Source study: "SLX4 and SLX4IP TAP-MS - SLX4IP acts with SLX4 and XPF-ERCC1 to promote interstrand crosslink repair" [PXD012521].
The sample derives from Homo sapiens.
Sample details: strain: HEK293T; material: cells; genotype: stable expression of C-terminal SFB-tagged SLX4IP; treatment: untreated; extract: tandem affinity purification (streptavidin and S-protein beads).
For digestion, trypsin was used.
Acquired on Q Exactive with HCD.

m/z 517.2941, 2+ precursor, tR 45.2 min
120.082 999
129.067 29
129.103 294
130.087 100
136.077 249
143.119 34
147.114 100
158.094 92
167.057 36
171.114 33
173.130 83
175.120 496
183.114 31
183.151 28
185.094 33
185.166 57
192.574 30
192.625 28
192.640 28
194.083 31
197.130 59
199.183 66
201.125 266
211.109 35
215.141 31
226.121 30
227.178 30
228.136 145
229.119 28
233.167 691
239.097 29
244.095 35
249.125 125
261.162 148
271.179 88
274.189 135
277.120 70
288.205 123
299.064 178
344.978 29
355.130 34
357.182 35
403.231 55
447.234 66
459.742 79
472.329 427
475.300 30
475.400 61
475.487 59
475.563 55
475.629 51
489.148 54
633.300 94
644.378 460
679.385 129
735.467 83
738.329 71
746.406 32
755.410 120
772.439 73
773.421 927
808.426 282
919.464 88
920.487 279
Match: LSSSLERNK
P(correct): 75%
What each peak is: y1-H2O (129.103); y1-NH3 (130.087); y1 (147.114); a2 (173.130); b2-H2O (183.114); b2 (201.125); b4-H2O (357.182); b7-H2O (755.410); b7 (773.421); y8 (920.487)